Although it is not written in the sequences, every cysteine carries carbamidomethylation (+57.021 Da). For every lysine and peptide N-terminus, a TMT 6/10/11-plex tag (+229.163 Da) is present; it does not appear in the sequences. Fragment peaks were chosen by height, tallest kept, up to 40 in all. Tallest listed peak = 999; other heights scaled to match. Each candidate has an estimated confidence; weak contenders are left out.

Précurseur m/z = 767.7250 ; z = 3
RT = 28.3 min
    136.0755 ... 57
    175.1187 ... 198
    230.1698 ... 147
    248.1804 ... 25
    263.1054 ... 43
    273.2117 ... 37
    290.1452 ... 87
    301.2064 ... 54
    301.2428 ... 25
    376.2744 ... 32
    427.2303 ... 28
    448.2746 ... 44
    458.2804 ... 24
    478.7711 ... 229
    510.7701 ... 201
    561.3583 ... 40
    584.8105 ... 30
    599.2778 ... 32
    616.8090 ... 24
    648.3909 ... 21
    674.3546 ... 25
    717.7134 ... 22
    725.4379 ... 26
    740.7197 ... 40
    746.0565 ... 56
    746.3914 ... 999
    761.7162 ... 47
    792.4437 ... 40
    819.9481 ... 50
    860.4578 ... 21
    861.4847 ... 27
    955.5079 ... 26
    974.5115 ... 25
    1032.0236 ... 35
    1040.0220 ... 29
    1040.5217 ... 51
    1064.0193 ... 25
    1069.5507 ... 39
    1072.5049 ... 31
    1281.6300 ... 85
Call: AFISSGYNPDKPM[Oxidation]EDR
Assignment confidence: secure
Modifications: oxidation on M13
Elemental formula: C95[13C]8H159N23[15N]2O32S
Calculated monoisotopic mass: 2300.1513 Da
Mass error: +0.8 ppm
Matched intensity: 82%
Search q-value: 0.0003
Organism: Oceanidesulfovibrio marinus
Fragment assignments:
ion	m/z
y1	175.1187
y2	290.1452
y6^2+	510.7701
y8^2+	616.8090
b1	301.2064
b2	448.2746
b3	561.3583
b4	648.3909
b6	792.4437
b7	955.5079
b8	1069.5507
b10	1281.6300
b11^2+	819.9481
b15^2+	1064.0193
y5-CH4SO	599.2778
y6-CH4SO^2+	478.7711
y8-CH4SO^2+	584.8105
a1	273.2117
p-CH4SO^3+	746.3914
p-H2O^3+	761.7162
Imm-Y	136.0755
whole tag	230.1698

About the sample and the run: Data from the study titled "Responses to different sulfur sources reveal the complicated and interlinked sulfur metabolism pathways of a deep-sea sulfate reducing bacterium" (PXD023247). Species of origin: Oceanidesulfovibrio marinus. Experimental condition: run type: fraction series; strain: CS1; material: cells. Digestion: trypsin. The spectra come from Q Exactive Plus, and fragmentation was by HCD.